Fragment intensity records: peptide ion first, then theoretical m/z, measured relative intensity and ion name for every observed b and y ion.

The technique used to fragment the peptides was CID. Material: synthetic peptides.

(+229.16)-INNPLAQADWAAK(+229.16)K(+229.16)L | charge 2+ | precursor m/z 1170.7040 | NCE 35
343.254 8 b1
457.297 25 b2
489.360 20 y2
571.340 73 b3
645.403 2 y7 2+
668.393 31 b4
680.921 3 y8 2+
744.951 7 y9 2+
780.469 13 y10 2+
781.477 68 b5
837.011 5 y11 2+
846.618 50 y3
852.514 93 b6
885.538 62 y12 2+
917.655 71 y4
926.528 36 b13 2+
942.559 34 y13 2+
980.573 90 b7
988.692 51 y5
999.580 53 y14 2+
1051.610 44 b8
1105.157 100 b14 2+
1174.771 76 y6
1289.798 69 y7
1352.716 25 b10
1360.835 72 y8
1423.753 33 b11
1488.894 54 y9
1494.790 21 b12
1559.931 60 y10
1673.015 6 y11
1770.068 65 y12
1852.048 12 b13
1884.111 14 y13
1998.154 16 y14

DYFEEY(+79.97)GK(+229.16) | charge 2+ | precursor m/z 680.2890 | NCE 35
279.098 17 b2
376.276 24 y1
403.188 7 y4 2+
426.166 18 b3
433.297 64 y2
467.710 17 y5 2+
541.244 100 y6 2+
555.209 19 b4
622.776 9 y7 2+
676.327 1 y3
805.369 26 y4
927.281 28 b6
934.412 9 y5
984.302 8 b7
1081.480 4 y6

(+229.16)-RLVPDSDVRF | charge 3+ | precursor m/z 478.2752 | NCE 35
299.716 2 b3 2+
369.674 1 y6 2+
405.755 23 b5 2+
418.201 2 y7 2+
421.256 41 y3
506.785 100 b7 2+
556.319 2 b8 2+
598.424 1 b3
623.315 5 y5
835.394 2 y7

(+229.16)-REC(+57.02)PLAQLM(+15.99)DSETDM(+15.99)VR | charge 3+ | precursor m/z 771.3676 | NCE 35
421.223 14 y3
443.244 14 b5 2+
478.763 29 b6 2+
542.792 100 b7 2+
558.221 43 y9 2+
599.334 86 b8 2+
637.297 29 y5
672.852 29 b9 2+
730.365 71 b10 2+
853.372 57 y7
946.440 71 b14 2+
956.518 29 b6
968.399 43 y8
1069.492 29 b16 2+
1084.577 14 b7
1115.434 14 y9

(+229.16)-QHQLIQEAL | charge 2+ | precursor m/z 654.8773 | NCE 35
368.719 6 b4 2+
425.261 6 b5 2+
460.240 4 y4
489.290 25 b6 2+
495.288 4 b2
553.811 73 b7 2+
573.324 2 y5
589.330 100 b8 2+
623.346 4 b3
736.430 9 b4
814.467 1 y7
849.514 28 b5
977.573 5 b6